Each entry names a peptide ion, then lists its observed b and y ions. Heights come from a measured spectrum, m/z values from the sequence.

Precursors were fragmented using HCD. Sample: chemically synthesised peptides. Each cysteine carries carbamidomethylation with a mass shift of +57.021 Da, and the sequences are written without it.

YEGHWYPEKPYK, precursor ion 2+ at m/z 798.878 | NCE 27
1. 147.113/200 = y1
2. 310.176/140 = y2
3. 407.229/829 = y3
4. 487.194/440 = b4
5. 535.324/280 = y4
6. 624.314/260 = y9^2+
7. 652.825/490 = y10^2+
8. 673.273/579 = b5
9. 717.346/290 = y11^2+
10. 725.825/160 = b11^2+
11. 761.419/869 = y6
12. 836.336/999 = b6
13. 924.483/659 = y7
14. 1062.432/110 = b8
15. 1110.562/529 = y8
16. 1190.526/320 = b9
17. 1304.642/100 = y10

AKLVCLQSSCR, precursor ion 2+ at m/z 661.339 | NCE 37
1. 175.119/120 = y1
2. 200.139/470 = b2
3. 313.223/290 = b3
4. 335.150/30 = y2
5. 412.292/60 = b4
6. 422.182/60 = y3
7. 509.214/210 = y4
8. 625.821/50 = y10^2+
9. 637.272/260 = y5
10. 750.356/300 = y6
11. 910.387/999 = y7
12. 1009.455/779 = y8
13. 1122.539/599 = y9

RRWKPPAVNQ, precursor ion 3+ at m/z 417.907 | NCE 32
1. 147.076/470 = y1
2. 157.108/20 = b2^2+
3. 261.119/100 = y2
4. 313.210/30 = b2
5. 314.196/80 = b4^2+
6. 362.722/100 = b5^2+
7. 377.216/30 = y7^2+
8. 411.248/160 = b6^2+
9. 446.767/999 = b7^2+
10. 496.301/679 = b8^2+
11. 499.289/70 = b3
12. 553.323/799 = b9^2+
13. 627.384/60 = b4

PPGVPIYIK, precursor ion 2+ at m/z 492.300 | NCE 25
1. 147.113/290 = y1
2. 195.113/30 = b2
3. 252.134/10 = b3
4. 260.197/80 = y2
5. 351.203/140 = b4
6. 423.260/20 = y3
7. 443.773/999 = y8^2+
8. 561.340/100 = b6
9. 633.397/210 = y5
10. 724.403/330 = b7
11. 732.465/20 = y6
12. 789.487/210 = y7
13. 837.487/200 = b8
14. 886.540/739 = y8

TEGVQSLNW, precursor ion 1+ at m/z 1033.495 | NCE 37
1. 205.097/50 = y1
2. 231.098/579 = b2
3. 288.119/999 = b3
4. 319.140/90 = y2
5. 387.187/180 = b4
6. 515.246/30 = b5
7. 602.278/20 = b6

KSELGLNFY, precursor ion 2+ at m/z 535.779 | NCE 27
1. 182.081/869 = y1
2. 216.134/40 = b2
3. 314.687/40 = b6^2+
4. 329.150/649 = y2
5. 345.177/80 = b3
6. 371.708/60 = b7^2+
7. 443.193/70 = y3
8. 445.243/140 = b8^2+
9. 458.261/250 = b4
10. 515.282/200 = b5
11. 613.298/20 = y5
12. 628.366/450 = b6
13. 726.382/110 = y6
14. 742.409/999 = b7
15. 855.425/10 = y7
16. 889.478/629 = b8

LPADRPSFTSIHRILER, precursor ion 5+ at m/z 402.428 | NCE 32
1. 175.119/200 = y1
2. 211.144/20 = b2
3. 275.168/40 = y6^3+
4. 304.162/20 = y2
5. 343.719/50 = y5^2+
6. 375.556/10 = y9^3+
7. 412.248/330 = y6^2+
8. 417.246/30 = y3
9. 468.791/110 = y7^2+
10. 485.940/10 = y12^3+
11. 512.307/280 = y8^2+
12. 530.330/60 = y4
13. 537.974/220 = y13^3+
14. 562.830/240 = y9^2+
15. 576.316/240 = y14^3+
16. 599.995/999 = y15^3+
17. 636.365/40 = y10^2+
18. 650.362/10 = b6
19. 679.881/60 = y11^2+
20. 728.407/160 = y12^2+
21. 806.458/40 = y13^2+

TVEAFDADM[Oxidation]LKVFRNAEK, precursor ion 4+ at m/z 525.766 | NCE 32
1. 147.113/110 = y1
2. 201.123/759 = b2
3. 276.155/30 = y2
4. 330.166/80 = b3
5. 347.193/10 = y3
6. 382.706/20 = y6^2+
7. 401.203/30 = b4
8. 417.901/20 = y10^3+
9. 432.240/50 = y7^2+
10. 456.243/20 = y11^3+
11. 461.235/20 = y4
12. 479.922/120 = y12^3+
13. 496.288/70 = y8^2+
14. 518.264/170 = y13^3+
15. 548.271/10 = b5
16. 552.830/70 = y9^2+
17. 567.287/320 = y14^3+
18. 585.291/20 = b15^3+
19. 590.966/80 = y15^3+
20. 617.337/60 = y5
21. 626.348/170 = y10^2+
22. 633.980/20 = y16^3+
23. 683.861/290 = y11^2+
24. 719.380/669 = y12^2+
25. 764.405/110 = y6
26. 776.893/999 = y13^2+
27. 850.427/480 = y14^2+
28. 863.473/120 = y7
29. 877.433/30 = b15^2+
30. 885.946/120 = y15^2+
31. 950.467/10 = y16^2+
32. 991.568/60 = y8
33. 1104.652/10 = y9

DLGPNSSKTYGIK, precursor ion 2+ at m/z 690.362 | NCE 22
1. 147.113/50 = y1
2. 229.118/60 = b2
3. 260.197/10 = y2
4. 286.140/40 = b3
5. 317.218/40 = y3
6. 480.282/30 = y4
7. 547.796/440 = y10^2+
8. 576.306/999 = y11^2+
9. 581.329/40 = y5
10. 632.848/140 = y12^2+
11. 799.394/20 = b8
12. 900.442/10 = b9
13. 997.531/30 = y9
14. 1063.505/20 = b10
15. 1094.584/60 = y10
16. 1151.605/90 = y11
17. 1233.611/40 = b12

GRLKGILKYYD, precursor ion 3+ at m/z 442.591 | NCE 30
1. 134.045/909 = y1
2. 214.130/400 = b2
3. 228.158/120 = b4^2+
4. 256.669/210 = b5^2+
5. 297.108/400 = y2
6. 313.211/330 = b6^2+
7. 327.214/250 = b3
8. 351.179/50 = y5^2+
9. 369.753/70 = b7^2+
10. 433.800/390 = b8^2+
11. 455.309/779 = b4
12. 460.171/180 = y3
13. 512.330/490 = b5
14. 515.332/999 = b9^2+
15. 588.266/400 = y4
16. 596.864/440 = b10^2+
17. 625.414/230 = b6
18. 701.350/659 = y5
19. 738.498/210 = b7
20. 866.593/80 = b8
21. 871.456/60 = y7

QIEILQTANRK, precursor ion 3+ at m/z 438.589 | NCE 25
1. 147.113/184 = y1
2. 242.150/122 = b2
3. 295.174/143 = y5^2+
4. 303.214/41 = y2
5. 359.204/224 = y6^2+
6. 415.746/816 = y7^2+
7. 417.257/143 = y3
8. 472.288/510 = y8^2+
9. 484.277/41 = b4
10. 488.294/224 = y4
11. 536.809/999 = y9^2+
12. 589.342/530 = y5
13. 593.351/41 = y10^2+
14. 717.400/224 = y6
15. 830.484/61 = y7

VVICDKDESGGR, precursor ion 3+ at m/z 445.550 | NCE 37
1. 175.119/140 = y1
2. 199.144/340 = b2
3. 232.140/40 = y2
4. 289.162/170 = y3
5. 374.683/220 = y7^2+
6. 376.194/579 = y4
7. 432.196/140 = y8^2+
8. 505.237/839 = y5
9. 512.212/949 = y9^2+
10. 568.754/170 = y10^2+
11. 618.288/20 = y11^2+
12. 620.263/999 = y6
13. 748.358/519 = y7
14. 863.385/549 = y8
15. 1023.416/310 = y9